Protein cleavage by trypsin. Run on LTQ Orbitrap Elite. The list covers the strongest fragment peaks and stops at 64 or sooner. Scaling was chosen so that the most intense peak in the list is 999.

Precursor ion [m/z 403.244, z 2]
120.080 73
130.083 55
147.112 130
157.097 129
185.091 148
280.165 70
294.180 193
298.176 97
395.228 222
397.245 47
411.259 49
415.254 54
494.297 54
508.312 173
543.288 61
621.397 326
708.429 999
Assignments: 120.080: immonium F, 147.112: y1, 157.097: a2, 185.091: b2, 280.165: b3-H2O, 294.180: y2, 298.176: b3, 395.228: y3, 411.259: b4, 415.254: SLLT internal, 494.297: b5-H2O, 508.312: y4, 621.397: y5, 708.429: y6
Best match: PSLLTFK
Match probability: 0.99
Competing matches: none in contention
PTMs: none
Formula: C39H64N8O10
Theoretical neutral mass: 804.4745 Da
Intensity explained: 94%
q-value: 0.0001
Specificity: one end was not made by the enzyme
Residues the ladder does not order: none